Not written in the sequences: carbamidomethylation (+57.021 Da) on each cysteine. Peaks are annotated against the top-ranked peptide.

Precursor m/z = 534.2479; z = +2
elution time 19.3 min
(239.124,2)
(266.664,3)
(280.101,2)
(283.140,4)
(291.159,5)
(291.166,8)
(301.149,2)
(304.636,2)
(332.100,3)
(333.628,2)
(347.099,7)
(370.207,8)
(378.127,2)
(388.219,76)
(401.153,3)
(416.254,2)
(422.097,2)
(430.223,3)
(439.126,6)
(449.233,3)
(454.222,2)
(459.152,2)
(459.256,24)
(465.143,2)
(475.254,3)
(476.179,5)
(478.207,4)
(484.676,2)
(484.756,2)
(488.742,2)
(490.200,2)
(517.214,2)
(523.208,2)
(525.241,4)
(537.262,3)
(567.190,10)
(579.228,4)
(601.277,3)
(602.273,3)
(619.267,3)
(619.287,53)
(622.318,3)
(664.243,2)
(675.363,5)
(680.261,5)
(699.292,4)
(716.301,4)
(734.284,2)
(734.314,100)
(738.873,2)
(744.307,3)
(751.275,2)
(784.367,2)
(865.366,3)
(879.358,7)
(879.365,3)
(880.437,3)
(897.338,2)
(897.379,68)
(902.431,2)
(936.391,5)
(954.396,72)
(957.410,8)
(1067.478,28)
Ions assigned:
- 291.166: y3
- 388.219: y4
- 459.256: y5
- 619.287: y6
- 734.314: y7
- 897.379: y8
- 954.396: y9
- 370.207: y4-H2O
- 601.277: y6-H2O
- 716.301: y7-H2O
- 879.365: y8-H2O
- 936.391: y9-H2O
- 525.241: parent-H2O++
- 1067.478: parent
- 347.099: internal DCA
- 439.126: internal YDC
Best match: LGYDCAPSGK, probability 90%
PTMs: only the fixed ones; Elemental formula: C45H70N12O16S; Calculated monoisotopic mass: 1066.4753 Da; Precursor error: +5.5 ppm; Explained intensity: 76%; Bond coverage: 7 of 9; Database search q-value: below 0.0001; Protein's organism: Caulobacter vibrioides; Stretches of unproven order: S8-K10

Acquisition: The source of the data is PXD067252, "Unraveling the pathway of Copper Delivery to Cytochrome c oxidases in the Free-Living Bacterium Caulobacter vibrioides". Sample origin: Caulobacter vibrioides NA1000. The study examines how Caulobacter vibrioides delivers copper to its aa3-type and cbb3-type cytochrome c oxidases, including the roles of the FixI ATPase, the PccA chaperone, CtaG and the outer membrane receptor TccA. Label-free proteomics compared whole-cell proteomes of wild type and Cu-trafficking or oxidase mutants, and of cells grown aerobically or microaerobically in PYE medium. Sample details: strain: NA1000; material: whole cells. Protein digestion was performed with trypsin. The instrument used was timsTOF Pro.